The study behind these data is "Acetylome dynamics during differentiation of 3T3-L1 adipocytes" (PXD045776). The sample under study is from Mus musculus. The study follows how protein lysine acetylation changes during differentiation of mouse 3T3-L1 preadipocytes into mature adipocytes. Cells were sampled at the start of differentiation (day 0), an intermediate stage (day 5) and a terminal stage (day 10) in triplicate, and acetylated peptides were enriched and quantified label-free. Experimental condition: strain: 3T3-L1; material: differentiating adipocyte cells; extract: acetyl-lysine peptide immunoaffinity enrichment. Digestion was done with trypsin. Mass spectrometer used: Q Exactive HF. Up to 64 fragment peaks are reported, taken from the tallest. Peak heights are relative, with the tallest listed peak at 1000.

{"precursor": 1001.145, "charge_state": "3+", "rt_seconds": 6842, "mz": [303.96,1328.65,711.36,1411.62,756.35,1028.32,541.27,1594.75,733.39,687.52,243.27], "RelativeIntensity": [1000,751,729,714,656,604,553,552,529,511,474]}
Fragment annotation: 541.27 -> b5 | 711.36 -> b6 | 756.35 -> y6 | 1328.65 -> y12 | 1411.62 -> b13
Best match: DPTNIK[Acetyl]WGEAGAEYVVESTGVFTTMEK
Reliability: toss-up, 55%
Other contenders: another sequence or form - toss-up, 45%